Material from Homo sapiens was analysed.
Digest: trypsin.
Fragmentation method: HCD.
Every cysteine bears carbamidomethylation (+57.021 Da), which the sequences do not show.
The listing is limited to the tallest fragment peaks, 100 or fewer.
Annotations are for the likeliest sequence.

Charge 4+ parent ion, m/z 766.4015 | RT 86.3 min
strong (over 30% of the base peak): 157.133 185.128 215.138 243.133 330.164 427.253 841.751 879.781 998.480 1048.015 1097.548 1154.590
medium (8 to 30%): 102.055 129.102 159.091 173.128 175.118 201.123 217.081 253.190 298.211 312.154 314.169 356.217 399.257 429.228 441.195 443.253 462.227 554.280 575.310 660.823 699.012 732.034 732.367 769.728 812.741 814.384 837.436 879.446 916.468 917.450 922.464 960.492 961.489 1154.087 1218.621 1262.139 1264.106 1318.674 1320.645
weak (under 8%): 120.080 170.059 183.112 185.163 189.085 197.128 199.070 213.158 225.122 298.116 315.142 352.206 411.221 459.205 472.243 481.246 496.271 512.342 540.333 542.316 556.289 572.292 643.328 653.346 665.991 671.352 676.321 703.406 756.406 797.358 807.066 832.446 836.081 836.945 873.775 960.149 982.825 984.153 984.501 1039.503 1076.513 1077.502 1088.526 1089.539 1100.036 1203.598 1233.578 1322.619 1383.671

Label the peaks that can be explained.
185.13 → b2
1048.02 → y17 2+
243.13 → int(LE)
157.13 → a2
998.48 → y16 2+
1097.55 → y18 2+
215.14 → int(LE-CO)
330.16 → int(ELS)
1154.59 → y19 2+ isotope
841.75 → y21 3+
879.78 → y22 3+ isotope
427.25 → b4
314.17 → int(ALE)
1262.14 → y21 2+
298.21 → b3
732.37 → y18 3+ isotope
1154.09 → y19 2+
217.08 → int(SE)
660.82 → y11 2+
879.45 → y22 3+
173.13 → int(LS-CO)
961.49 → y8
575.31 → y5
312.15 → int(ELS-H2O)
1320.65 → y11
462.23 → y4
769.73 → y19 3+
812.74 → y20 3+
699.01 → y17 3+
732.03 → y18 3+
960.49 → y24 3+ isotope
356.22 → int(LEL)
1218.62 → y20 2+
175.12 → y1
922.46 → y23 3+
201.12 → int(LS)
102.06 → imm(E)
399.26 → a4
1318.67 → y22 2+
703.41 → y6
836.95 → y14 2+
665.99 → y16 3+
120.08 → imm(F)
1076.51 → y9
185.16 → int(LV-CO)
197.13 → int(PV)
213.16 → int(LV)
756.41 → b7
189.09 → int(SE-CO)
832.45 → y7
199.07 → int(SE-H2O)
960.15 → y24 3+
540.33 → b5
225.12 → int(LE-H2O)
512.34 → a5
183.11 → int(LS-H2O)
472.24 → y8-H2O 2+
352.21 → y6 2+
1088.53 → y18-H2O 2+
459.21 → int(ELSE)
481.25 → y8 2+
1039.50 → y17-NH3 2+

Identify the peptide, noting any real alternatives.
IALELSELVVYCRPVPFDEEKIGTER (prob. 99%)